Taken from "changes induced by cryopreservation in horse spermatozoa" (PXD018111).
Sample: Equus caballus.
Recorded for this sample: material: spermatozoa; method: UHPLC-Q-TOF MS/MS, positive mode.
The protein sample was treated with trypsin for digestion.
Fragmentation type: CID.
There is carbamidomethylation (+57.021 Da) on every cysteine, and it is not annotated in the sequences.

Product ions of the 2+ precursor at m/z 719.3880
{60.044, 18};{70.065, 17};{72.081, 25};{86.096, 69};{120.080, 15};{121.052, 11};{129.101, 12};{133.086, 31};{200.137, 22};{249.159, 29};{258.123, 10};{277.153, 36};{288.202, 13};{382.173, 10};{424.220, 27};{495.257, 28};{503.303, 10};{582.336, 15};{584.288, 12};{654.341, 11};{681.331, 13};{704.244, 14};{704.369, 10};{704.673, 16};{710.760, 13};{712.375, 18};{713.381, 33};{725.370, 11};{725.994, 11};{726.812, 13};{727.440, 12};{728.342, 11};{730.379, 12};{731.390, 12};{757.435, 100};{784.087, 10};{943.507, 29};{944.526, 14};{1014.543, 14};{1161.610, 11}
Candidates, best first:
#1 IYFAWPAMLAVR [90%]
Mods: none
Calculated mass: 1436.7639 Da
Precursor mass error: -1.7 ppm
Intensity explained: 54%
Cleavages seen: 4 of 11
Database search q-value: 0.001
From protein: ATP binding cassette subfamily A member 14 (ABCA14, F6UX18)
Location: 1326-1337
Protein's organism: Equus caballus
Residues the ladder does not order: I1-Y2, P6-R12
Identified fragments: 70.07 imm(P), 72.08 imm(V), 86.10 imm(L/I), 120.08 imm(F), 249.16 a2+, 258.12 internal AW, 277.15 b2+, 382.17 internal YFA, 424.22 b3+, 495.26 b4+, 681.33 b5+, 757.44 y7+, 943.51 y8+, 1014.54 y9+, 1161.61 y10+